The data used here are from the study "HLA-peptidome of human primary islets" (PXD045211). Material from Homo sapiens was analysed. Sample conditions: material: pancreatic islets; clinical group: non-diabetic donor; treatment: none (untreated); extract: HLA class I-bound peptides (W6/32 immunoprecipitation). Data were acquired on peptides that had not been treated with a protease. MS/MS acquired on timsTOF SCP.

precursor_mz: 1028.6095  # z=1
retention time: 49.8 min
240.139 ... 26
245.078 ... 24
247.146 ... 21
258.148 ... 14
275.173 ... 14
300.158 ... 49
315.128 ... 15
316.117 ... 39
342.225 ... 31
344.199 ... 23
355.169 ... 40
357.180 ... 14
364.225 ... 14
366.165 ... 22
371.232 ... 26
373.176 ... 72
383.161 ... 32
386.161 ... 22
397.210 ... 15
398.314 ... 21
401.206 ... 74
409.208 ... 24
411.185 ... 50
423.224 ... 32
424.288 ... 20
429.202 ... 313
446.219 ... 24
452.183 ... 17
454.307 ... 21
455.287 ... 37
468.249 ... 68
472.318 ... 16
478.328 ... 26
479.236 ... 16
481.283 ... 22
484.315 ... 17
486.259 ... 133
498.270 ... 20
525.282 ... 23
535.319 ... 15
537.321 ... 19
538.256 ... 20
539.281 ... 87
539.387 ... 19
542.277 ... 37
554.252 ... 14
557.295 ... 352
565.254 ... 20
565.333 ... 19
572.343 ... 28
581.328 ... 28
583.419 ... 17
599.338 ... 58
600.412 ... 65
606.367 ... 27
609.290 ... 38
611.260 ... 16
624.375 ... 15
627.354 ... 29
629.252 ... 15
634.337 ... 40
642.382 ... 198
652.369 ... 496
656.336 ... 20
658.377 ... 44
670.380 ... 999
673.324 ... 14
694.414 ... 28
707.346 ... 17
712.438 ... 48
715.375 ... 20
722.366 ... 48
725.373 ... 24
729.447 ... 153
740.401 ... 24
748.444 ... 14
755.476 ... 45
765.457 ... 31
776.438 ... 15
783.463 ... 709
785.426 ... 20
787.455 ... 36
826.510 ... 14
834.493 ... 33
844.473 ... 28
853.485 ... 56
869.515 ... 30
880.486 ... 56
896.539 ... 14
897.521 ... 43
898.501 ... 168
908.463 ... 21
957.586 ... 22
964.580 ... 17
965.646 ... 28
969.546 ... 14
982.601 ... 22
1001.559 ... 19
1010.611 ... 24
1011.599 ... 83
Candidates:
- ALDEKLLNI: confident, 99%
PTMs: none | Formula: C46H81N11O15 | Error: +10.6 ppm | Cleavages seen: 8 of 8 | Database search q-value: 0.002 | Source protein: Cleavage and polyadenylation specificity factor subunit 1 (CPSF1, Q10570)
Labelled peaks: [(472.318, "y4"), (600.412, "y5"), (729.447, "y6"), (844.473, "y7"), (957.586, "y8"), (300.158, "b3"), (429.202, "b4"), (557.295, "b5"), (670.380, "b6"), (783.463, "b7"), (897.521, "b8"), (454.307, "y4-H2O"), (455.287, "y4-NH3"), (712.438, "y6-NH3"), (411.185, "b4-H2O"), (539.281, "b5-H2O"), (652.369, "b6-H2O"), (765.457, "b7-H2O"), (880.486, "b8-NH3"), (401.206, "a4"), (642.382, "a6"), (755.476, "a7"), (869.515, "a8"), (1010.611, "precursor-H2O"), (1011.599, "precursor-NH3"), (240.139, "internal-EK-H2O"), (245.078, "internal-DE"), (258.148, "internal-EK"), (355.169, "internal-DEK-H2O"), (371.232, "internal-EKL"), (373.176, "internal-DEK"), (484.315, "internal-EKLL"), (486.259, "internal-LDEK")]